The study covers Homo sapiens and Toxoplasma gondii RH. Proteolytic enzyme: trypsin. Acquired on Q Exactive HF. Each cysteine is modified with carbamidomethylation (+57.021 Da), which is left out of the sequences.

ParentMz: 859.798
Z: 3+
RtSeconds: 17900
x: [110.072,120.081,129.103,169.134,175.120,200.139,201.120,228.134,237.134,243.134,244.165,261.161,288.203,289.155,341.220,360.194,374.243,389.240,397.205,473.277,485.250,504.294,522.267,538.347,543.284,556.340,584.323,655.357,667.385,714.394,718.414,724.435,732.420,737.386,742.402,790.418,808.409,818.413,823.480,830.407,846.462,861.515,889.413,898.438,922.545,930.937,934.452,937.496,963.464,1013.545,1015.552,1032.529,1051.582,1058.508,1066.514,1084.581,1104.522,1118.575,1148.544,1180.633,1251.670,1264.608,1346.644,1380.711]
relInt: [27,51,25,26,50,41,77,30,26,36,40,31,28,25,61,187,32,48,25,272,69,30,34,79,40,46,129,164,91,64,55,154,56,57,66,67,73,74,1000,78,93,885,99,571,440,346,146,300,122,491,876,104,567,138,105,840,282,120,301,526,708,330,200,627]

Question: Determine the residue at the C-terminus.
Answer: Arginine, written R.

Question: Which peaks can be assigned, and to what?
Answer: 175.120: y1 +R, 288.203: y2 +L, 538.347: y4 +HL, 667.385: y5 +E, 823.480: y7 +GV, 922.545: y8 +V, 1051.582: y9 +E, 1180.633: y10 +E, 1251.670: y11 +A, 1380.711: y12 +E, 485.250: b4, 584.323: b5 +V, 655.357: b6 +A, 1013.545: b10, 1084.581: b11 +A, 261.161: y4-NH3(2+), 237.134: VH internal, 243.134: LE internal, 110.072: imm. H, 120.081: imm. F

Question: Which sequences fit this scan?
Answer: TFVHVASTIGALEAEEVGVEHLLR, almost certain, 99%